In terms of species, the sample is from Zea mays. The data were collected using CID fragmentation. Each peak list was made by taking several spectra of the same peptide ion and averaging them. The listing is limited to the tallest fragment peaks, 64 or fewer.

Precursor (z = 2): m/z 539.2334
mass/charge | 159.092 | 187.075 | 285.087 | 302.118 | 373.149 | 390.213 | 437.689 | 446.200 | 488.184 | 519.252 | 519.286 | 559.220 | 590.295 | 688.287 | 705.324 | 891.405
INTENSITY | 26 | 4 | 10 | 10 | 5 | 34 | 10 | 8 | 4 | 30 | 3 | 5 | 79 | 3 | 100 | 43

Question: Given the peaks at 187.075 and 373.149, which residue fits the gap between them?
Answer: The residue mass of tryptophan (W) is 186.079, which matches the gap of 186.074.

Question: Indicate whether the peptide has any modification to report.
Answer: Modifications to report: none.

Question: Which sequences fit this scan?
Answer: ADWDAESQR
Conf.: confident
Other possibilities: none

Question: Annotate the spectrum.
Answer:
- 159.092: W immonium
- 187.075: b2+
- 302.118: internal DW
- 373.149: b3+
- 390.213: y3+
- 437.689: y7-NH3++
- 446.200: y7++
- 488.184: b4+
- 519.252: y4+
- 559.220: b5+
- 590.295: y5+
- 688.287: y6-NH3+
- 705.324: y6+
- 891.405: y7+

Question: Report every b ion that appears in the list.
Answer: b2, b3, b4 and b5.

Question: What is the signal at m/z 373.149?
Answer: The peak at m/z 373.149 is b3+: the first 3 residues (ADW), charge 1+.

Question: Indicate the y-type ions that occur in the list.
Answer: y3, y4, y5, y6 and y7.